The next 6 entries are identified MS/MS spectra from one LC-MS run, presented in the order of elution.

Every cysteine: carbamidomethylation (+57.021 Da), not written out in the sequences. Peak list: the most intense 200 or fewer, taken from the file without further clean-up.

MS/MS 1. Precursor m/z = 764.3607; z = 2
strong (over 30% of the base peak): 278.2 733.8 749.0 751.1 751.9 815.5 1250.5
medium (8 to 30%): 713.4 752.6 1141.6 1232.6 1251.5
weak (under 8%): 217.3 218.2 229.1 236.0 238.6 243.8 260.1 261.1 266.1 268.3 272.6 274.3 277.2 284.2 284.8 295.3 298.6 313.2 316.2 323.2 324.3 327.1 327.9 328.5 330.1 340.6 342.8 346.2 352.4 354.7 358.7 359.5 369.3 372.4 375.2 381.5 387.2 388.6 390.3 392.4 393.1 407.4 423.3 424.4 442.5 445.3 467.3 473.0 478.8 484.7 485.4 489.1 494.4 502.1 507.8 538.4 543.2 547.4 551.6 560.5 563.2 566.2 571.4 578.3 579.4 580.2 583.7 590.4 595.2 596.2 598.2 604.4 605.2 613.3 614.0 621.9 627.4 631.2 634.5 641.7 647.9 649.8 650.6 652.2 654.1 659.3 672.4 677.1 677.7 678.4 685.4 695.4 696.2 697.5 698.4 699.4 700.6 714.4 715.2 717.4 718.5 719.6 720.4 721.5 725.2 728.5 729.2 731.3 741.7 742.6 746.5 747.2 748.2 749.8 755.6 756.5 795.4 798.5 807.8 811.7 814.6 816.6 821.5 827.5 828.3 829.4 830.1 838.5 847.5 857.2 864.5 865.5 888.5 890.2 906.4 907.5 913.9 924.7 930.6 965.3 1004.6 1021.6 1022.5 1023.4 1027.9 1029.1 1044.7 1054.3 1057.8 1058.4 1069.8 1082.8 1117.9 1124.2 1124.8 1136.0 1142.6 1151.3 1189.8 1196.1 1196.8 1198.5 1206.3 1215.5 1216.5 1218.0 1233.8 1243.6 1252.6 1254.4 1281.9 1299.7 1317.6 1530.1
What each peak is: y2 = 278.2 | b4 = 387.2 | y10++ = 571.4 | y5 = 604.4 | y5 iso1 = 605.2 | y12++ = 650.6 | b7-H2O = 695.4 | b7 = 713.4 | b7 iso1 = 714.4 | precursor-H2O++ = 755.6 | y7 = 815.5 | y7 iso1 = 816.6 | y8 = 930.6 | y10 = 1141.6 | y10 iso1 = 1142.6 | b12-H2O = 1232.6 | b12 = 1250.5 | b12 iso1 = 1251.5
Best hit: VEGTPNDPNPNDPR[+6.0201]
Match probability: 98%

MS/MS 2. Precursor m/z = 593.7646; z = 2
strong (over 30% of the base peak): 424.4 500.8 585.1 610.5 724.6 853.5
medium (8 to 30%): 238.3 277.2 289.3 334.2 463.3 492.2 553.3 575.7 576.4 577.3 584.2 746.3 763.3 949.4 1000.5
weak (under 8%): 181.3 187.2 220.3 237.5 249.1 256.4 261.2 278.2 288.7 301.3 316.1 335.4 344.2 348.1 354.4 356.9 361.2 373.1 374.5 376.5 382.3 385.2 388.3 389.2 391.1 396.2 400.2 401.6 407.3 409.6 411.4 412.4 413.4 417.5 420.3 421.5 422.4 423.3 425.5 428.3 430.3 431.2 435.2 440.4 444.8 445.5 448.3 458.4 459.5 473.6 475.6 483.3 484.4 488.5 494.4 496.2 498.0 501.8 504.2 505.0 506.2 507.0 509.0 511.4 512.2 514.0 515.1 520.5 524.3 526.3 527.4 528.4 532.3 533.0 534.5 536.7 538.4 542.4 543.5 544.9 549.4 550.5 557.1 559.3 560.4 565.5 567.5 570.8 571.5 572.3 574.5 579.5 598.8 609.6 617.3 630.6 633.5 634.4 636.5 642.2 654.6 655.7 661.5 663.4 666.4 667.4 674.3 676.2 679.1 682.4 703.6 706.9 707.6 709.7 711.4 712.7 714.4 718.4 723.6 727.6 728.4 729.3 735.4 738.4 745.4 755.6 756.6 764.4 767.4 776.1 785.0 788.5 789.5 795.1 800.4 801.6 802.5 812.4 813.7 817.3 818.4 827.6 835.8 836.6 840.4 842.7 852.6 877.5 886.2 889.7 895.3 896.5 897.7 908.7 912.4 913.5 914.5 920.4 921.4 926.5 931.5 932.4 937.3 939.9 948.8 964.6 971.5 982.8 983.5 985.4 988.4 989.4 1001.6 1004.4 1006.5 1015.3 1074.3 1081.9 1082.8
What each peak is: y2 = 238.3 | b3 = 334.2 | y3 = 424.4 | y3 iso1 = 425.5 | a4 = 435.2 | b4 = 463.3 | y8++ = 500.8 | y4 = 553.3 | b5-H2O = 559.3 | b5-NH3 = 560.4 | precursor-H2O++ = 585.1 | y5 = 610.5 | b6-NH3 = 617.3 | b6 = 634.4 | y6 = 724.6 | b7-H2O = 745.4 | b7-NH3 = 746.3 | b7 = 763.3 | b7 iso1 = 764.4 | y7 = 853.5 | b8-H2O = 931.5 | b8-NH3 = 932.4 | b8 = 949.4 | y8-NH3 = 983.5 | b9-NH3 = 989.4 | y8 = 1000.5 | y8 iso1 = 1001.6 | b9 = 1006.5
Best hit: DAFENGEWGR[+6.0201]
Match probability: 99%

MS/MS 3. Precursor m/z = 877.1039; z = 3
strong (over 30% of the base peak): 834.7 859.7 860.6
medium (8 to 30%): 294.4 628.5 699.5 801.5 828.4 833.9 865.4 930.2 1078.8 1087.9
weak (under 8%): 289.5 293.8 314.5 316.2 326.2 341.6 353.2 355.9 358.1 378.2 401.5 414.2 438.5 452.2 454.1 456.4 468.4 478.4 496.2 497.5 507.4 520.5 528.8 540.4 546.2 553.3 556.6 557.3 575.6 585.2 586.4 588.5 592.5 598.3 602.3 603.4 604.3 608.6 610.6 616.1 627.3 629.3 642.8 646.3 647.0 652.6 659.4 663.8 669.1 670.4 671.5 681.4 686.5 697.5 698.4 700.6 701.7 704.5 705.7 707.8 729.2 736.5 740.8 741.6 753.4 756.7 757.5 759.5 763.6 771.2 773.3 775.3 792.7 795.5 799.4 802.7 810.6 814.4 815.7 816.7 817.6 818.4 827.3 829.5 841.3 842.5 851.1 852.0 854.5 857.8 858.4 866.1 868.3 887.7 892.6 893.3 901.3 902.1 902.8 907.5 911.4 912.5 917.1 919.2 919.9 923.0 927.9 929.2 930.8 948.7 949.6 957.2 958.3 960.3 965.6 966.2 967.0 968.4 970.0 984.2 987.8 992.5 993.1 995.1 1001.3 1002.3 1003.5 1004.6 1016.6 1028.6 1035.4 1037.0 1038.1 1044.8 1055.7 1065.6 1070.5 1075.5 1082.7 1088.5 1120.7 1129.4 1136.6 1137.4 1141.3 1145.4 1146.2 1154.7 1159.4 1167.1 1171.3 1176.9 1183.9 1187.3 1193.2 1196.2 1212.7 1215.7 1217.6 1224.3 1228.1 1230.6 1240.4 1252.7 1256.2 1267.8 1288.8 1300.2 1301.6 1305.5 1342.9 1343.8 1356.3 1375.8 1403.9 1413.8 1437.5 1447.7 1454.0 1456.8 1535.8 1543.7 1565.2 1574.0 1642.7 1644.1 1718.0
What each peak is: y4 = 456.4 | y5 = 557.3 | y6 = 628.5 | y6 iso1 = 629.3 | b12++ = 671.5 | y7-H2O = 681.4 | y7 = 699.5 | y7 iso1 = 700.6 | b14++ = 801.5 | y8 = 828.4 | y8 iso1 = 829.5 | b15++ = 851.1 | y18++ = 958.3 | b17++ = 966.2 | y10 = 1028.6 | b20-H2O++ = 1078.8 | b20++ = 1087.9 | y12 = 1288.8
Best hit: EVEDELGPK[+6.0201]PQLEMVTEAATDTSK[+6.0201]
Match probability: 99%

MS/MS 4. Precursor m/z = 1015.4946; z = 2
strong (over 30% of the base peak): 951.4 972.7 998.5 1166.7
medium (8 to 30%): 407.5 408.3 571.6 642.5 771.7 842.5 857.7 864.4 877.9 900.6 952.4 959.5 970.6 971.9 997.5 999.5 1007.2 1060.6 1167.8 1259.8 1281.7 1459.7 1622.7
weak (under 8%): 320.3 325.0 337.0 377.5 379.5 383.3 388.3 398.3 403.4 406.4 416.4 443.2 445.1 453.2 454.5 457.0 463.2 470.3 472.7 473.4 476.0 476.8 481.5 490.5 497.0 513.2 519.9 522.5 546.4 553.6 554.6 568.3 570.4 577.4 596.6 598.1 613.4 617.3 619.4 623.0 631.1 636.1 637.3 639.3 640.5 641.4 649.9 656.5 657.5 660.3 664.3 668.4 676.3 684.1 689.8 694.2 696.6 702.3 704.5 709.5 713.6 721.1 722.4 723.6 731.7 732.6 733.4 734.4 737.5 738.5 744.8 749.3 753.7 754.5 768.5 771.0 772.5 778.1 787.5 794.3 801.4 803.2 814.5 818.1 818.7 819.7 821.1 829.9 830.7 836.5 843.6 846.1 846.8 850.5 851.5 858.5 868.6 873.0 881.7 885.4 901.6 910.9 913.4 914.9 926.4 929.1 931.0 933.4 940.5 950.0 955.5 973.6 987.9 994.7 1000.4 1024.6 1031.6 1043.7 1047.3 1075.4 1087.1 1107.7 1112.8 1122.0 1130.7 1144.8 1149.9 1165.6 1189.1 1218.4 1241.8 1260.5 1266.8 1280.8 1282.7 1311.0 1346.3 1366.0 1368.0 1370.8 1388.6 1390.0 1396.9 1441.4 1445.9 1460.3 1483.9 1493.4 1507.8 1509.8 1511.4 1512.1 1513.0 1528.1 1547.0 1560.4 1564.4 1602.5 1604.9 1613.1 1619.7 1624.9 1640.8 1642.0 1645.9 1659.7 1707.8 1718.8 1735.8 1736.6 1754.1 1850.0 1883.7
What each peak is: y3 = 408.3 | y4 = 571.6 | y5 = 642.5 | b6 = 749.3 | y6 = 771.7 | y6 iso1 = 772.5 | a7 = 836.5 | y7 = 842.5 | y7 iso1 = 843.6 | b7 = 864.4 | y15++ = 877.9 | y8 = 970.6 | b9 = 1060.6 | y10 = 1166.7 | y10 iso1 = 1167.8 | b11 = 1259.8 | y11 = 1281.7 | y11 iso1 = 1282.7 | b12 = 1388.6 | b13 = 1459.7 | b14 = 1622.7 | y14 = 1640.8 | b16 = 1850.0
Best hit: LYLEDDDPVQAEAYINR[+6.0201]
Match probability: 99%

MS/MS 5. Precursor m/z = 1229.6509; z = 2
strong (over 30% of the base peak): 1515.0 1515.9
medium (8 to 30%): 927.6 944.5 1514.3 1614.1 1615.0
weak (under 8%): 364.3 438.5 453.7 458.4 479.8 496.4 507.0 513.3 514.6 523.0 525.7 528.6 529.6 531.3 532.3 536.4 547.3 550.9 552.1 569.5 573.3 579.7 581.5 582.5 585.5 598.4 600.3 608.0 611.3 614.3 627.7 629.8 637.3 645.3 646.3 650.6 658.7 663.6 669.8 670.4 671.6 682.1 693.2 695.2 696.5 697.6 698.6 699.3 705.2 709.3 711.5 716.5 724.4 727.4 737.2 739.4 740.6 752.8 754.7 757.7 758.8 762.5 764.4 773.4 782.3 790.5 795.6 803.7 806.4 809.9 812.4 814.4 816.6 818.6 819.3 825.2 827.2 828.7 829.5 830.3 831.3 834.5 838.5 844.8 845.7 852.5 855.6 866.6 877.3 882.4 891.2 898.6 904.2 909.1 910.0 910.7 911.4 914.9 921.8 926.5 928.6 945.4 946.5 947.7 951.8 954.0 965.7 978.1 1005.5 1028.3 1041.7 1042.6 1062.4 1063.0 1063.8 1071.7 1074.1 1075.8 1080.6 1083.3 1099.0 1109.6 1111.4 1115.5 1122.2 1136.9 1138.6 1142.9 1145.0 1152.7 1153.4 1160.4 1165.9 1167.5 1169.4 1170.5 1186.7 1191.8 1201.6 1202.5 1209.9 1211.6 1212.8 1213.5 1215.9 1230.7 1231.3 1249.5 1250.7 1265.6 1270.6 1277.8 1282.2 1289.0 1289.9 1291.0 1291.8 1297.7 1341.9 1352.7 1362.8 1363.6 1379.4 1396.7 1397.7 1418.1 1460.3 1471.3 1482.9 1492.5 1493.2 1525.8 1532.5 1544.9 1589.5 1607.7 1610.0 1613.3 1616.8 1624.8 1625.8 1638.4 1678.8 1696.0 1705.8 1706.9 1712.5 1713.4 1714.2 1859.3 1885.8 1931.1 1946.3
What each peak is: b8-H2O = 827.2 | y8 = 834.5 | b9-H2O = 926.5 | b9-NH3 = 927.6 | b9-NH3 iso1 = 928.6 | b9 = 944.5 | b9 iso1 = 945.4 | b12 = 1169.4 | b12 iso1 = 1170.5 | y13 = 1289.9 | y13 iso1 = 1291.0 | b15 = 1396.7 | b15 iso1 = 1397.7 | y16 = 1515.0 | y16 iso1 = 1515.9 | y17 = 1614.1 | y17 iso1 = 1615.0
Best hit: NAIDDGCVVPGAGAVEVALAEALIK[+6.0201]
Match probability: 99%

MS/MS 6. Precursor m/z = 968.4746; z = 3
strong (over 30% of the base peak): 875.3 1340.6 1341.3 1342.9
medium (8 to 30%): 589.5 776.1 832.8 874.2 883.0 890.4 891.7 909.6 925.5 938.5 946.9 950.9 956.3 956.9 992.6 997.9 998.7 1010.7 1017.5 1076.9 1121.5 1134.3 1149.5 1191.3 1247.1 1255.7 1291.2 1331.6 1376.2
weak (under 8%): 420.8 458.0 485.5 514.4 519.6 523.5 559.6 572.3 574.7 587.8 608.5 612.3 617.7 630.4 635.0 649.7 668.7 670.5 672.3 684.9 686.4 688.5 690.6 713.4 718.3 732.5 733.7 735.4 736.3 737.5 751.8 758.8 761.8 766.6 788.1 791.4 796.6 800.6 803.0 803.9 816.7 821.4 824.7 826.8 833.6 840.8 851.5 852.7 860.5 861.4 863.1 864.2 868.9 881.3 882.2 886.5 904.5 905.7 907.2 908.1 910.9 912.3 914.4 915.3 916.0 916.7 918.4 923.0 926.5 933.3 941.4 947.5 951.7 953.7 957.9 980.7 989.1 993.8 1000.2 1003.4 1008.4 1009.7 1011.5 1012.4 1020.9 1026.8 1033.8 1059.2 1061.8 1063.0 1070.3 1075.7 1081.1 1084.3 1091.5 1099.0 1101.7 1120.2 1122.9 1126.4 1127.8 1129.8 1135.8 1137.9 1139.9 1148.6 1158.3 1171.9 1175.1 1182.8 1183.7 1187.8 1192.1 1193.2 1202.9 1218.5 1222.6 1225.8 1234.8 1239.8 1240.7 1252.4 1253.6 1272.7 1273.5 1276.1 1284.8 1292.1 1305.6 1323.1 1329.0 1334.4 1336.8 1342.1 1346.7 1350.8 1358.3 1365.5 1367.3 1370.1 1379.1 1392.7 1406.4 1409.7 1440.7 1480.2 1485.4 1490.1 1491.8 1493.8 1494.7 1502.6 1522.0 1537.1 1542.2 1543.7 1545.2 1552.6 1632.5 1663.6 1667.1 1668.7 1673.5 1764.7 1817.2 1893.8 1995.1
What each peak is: b5 = 589.5 | b6 = 736.3 | b13++ = 776.1 | b14++ = 832.8 | b15-H2O++ or y17-H2O++ = 874.2 | y17++ or b15++ = 883.0 | y9 = 909.6 | b16-H2O++ = 938.5 | y10-H2O = 992.6 | b17++ = 997.9 | y10 = 1010.7 | b18-H2O++ = 1017.5 | b19++ = 1076.9 | b9-H2O or y11-H2O = 1121.5 | b20++ = 1134.3 | y21-NH3++ or y21-H2O++ = 1149.5 | b21++ = 1191.3 | y12 = 1240.7 | b22++ = 1255.7 | b23++ = 1291.2 | b24-H2O++ = 1331.6 | b24++ = 1340.6 | b25++ = 1376.2 | b12 = 1493.8 | b12 iso1 = 1494.7 | b16 = 1893.8 | b17 = 1995.1
Best hit: FDPTQFQDCIIQGLTETGTDLEAVAK[+6.0201]
Match probability: 99%

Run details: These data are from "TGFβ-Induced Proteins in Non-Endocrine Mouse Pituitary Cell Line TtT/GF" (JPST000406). Species: Mus musculus. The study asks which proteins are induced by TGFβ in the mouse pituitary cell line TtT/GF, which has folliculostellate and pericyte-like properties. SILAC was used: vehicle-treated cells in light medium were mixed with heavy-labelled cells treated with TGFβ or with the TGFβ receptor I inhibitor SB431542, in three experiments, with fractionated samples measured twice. Sample details: strain: TtT/GF; material: cultured cells; silac mix: vehicle (light) and TGFβ (heavy); fraction: fraction 1. Peptides were generated by digestion with trypsin. Note that the instrument was LTQ Orbitrap. Fragment m/z values are accurate only to about 0.5.